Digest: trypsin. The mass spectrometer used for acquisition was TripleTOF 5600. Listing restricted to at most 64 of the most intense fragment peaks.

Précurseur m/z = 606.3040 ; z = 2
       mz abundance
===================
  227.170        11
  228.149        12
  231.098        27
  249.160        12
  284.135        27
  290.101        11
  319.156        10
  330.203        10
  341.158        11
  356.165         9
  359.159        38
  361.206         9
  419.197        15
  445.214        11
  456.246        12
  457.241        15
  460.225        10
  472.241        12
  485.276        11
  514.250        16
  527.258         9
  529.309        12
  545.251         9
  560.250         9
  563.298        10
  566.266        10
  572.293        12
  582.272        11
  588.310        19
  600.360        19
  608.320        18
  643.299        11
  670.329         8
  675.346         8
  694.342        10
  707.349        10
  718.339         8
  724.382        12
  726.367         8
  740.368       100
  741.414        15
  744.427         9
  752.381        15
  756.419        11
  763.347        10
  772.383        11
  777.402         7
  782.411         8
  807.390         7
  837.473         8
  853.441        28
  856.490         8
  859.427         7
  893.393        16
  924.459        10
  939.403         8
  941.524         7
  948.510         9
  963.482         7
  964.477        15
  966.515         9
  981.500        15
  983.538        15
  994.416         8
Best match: TEQIPADYFK
Reliability: 0.99
PTMs: none
Chemical formula: C56H82N12O18
Precursor mass error: +5.3 ppm
Explained intensity: 31%
Cleavages seen: 5 of 9
Measured neutral mass: 1210.593 Da
Order not fixed by the main ion series: T1-E2, A6-D7, Y8-K10
Explained peaks: 457.241 (y3); 643.299 (y5); 740.368 (y6); 853.441 (y7); 981.500 (y8); 231.098 (b2); 359.159 (b3); 472.241 (b4); 963.482 (y8-18); 964.477 (y8-17)